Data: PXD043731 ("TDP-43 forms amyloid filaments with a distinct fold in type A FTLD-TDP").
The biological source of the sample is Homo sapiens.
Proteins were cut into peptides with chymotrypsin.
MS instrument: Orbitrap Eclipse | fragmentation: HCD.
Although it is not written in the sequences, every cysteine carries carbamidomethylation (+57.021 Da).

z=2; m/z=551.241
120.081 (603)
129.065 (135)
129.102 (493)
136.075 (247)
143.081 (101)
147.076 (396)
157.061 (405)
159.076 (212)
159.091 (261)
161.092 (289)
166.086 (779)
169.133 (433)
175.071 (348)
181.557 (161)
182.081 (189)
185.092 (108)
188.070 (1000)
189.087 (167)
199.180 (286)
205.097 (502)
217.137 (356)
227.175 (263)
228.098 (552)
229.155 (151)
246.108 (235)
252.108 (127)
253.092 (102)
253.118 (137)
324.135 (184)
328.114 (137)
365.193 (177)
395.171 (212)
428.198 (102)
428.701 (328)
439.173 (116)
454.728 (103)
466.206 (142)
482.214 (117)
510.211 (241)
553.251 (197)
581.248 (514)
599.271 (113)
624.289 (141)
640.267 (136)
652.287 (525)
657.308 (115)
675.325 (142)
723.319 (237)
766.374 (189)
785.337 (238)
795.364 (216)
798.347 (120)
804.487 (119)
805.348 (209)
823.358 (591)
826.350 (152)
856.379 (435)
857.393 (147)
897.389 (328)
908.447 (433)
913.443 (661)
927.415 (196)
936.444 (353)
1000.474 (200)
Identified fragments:
mz,ion
205.097,y1 +W
599.271,y4 +HWA
785.337,y6 +AD
856.379,y7 +A
927.415,y8 +A
175.071,b2 +SS
246.108,b3 +A
640.267,b7
826.350,b8 +W
897.389,b9 +A
157.061,b2-H2O
228.098,b3-H2O
147.076,a2
395.171,AADH internal
439.173,DHW internal
510.211,ADHW internal
159.091,immonium W
Call: SSAAADHWAW [confident]
Modified residues: none | Calculated mass: 1100.4676 Da | Bond coverage: 7 of 9 | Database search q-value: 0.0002 | Taxon: Homo sapiens | Stretches of unproven order: A5-D6